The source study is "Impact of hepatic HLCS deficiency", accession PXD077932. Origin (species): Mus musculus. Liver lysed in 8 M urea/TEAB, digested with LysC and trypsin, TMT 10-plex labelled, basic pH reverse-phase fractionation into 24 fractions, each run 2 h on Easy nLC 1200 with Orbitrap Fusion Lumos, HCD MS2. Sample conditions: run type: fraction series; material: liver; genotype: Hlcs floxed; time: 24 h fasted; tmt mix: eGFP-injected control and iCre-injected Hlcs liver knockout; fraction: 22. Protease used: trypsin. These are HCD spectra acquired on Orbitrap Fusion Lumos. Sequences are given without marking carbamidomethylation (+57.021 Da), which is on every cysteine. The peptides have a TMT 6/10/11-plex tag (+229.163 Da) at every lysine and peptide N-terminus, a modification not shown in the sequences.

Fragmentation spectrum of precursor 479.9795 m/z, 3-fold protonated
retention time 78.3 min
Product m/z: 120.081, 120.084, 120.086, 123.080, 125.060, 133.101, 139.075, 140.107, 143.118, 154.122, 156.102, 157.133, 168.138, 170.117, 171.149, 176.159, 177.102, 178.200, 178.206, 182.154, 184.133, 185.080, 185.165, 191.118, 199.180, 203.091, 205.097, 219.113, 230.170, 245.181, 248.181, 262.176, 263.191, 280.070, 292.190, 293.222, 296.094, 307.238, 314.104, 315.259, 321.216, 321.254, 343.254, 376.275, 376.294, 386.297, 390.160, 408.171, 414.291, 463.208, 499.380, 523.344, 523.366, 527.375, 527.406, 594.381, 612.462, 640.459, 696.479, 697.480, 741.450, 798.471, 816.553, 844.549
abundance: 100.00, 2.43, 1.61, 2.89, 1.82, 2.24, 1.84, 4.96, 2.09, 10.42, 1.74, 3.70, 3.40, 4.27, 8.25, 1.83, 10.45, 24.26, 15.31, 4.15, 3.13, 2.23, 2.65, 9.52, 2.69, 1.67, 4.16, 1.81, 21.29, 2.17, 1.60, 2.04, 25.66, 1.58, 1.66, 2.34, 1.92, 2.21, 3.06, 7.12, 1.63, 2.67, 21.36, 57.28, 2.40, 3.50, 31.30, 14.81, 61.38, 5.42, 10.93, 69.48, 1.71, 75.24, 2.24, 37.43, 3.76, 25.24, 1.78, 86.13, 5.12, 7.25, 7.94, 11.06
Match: IAILGFAFK
How sure: 99%
Formula: C66[13C]8H118N12[15N]2O14
Explained intensity: 75%
Cleavages seen: 8 of 8
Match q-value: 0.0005
Protein: UDP-glucose 6-dehydrogenase (Ugdh, O70475)
Location: 331-339
Taxon: Mus musculus
Neutral mass: 1436.917 Da
Order not fixed by the main ion series: none
Peaks accounted for: 376.28 [y1+ +K], 523.34 [y2+ +F], 262.18 [y2++], 594.38 [y3+ +A], 741.45 [y4+ +F], 798.47 [y5+ +G], 343.25 [b1+ +I], 414.29 [b2+ +A], 527.38 [b3+ +I], 640.46 [b4+ +L], 697.48 [b5+ +G], 844.55 [b6+ +F], 315.26 [a1+], 386.30 [a2+], 499.38 [a3+], 612.46 [a4+], 816.55 [a6+], 177.10 [GF-CO internal], 191.12 [FA-CO internal], 205.10 [GF internal], 219.11 [FA internal], 120.08 [Imm-F], 230.17 [tag ion]